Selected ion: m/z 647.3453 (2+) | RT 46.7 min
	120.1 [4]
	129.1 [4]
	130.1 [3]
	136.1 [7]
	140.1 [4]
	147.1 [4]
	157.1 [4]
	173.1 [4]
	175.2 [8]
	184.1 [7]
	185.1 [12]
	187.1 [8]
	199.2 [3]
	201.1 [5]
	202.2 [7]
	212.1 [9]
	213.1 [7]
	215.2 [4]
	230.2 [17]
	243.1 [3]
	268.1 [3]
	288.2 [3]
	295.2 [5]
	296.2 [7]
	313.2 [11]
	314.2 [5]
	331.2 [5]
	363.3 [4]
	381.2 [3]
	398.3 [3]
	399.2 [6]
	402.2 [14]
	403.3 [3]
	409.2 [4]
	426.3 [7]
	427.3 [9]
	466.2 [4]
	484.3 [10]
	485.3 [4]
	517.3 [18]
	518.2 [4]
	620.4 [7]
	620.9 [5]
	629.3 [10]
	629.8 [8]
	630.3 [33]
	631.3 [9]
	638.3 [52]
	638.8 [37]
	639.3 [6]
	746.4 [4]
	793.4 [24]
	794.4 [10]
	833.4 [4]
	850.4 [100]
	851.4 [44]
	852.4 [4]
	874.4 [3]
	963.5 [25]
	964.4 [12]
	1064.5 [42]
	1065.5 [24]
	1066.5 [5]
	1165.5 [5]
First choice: QTTLGYIDNLR
Probability: 0.99
Mods: none; Chemical formula: C56H92N16O19; Calculated mass: 1292.6725 Da; Mass error: +2.8 ppm; Explained intensity: 72%; Precursor neutral mass: 1292.676 Da; Residues whose order the peaks leave open: none
Fragment annotation: imm. Y (136.1); y1-H2O (157.1); y1 (175.2); a2 (202.2); b2-H2O (212.1); b2 (230.2); y2 (288.2); b3-H2O (313.2); b3 (331.2); y3 (402.2); y3 13C (403.3); b4-H2O (426.3); b4-NH3 (427.3); b5-NH3 (484.3); b5-NH3 13C (485.3); y4 (517.3); y4 13C (518.2); y5 (630.3); y5 13C (631.3); precursor-H2O++ (638.3); y6 (793.4); y6 13C (794.4); y7-NH3 (833.4); y7 (850.4); y7 13C (851.4); b8-H2O (874.4); y8 (963.5); y8 13C (964.4); y9 (1064.5); y9 13C (1065.5); y10 (1165.5)

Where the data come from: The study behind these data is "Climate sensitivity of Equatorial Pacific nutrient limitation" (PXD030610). Experimental condition: organism: marine plankton community; material: filtered near-surface seawater particles. The protein sample was treated with trypsin for digestion. Mass spectrometer: Orbitrap Fusion. MS2 resolution: low (0.5 m/z tolerance).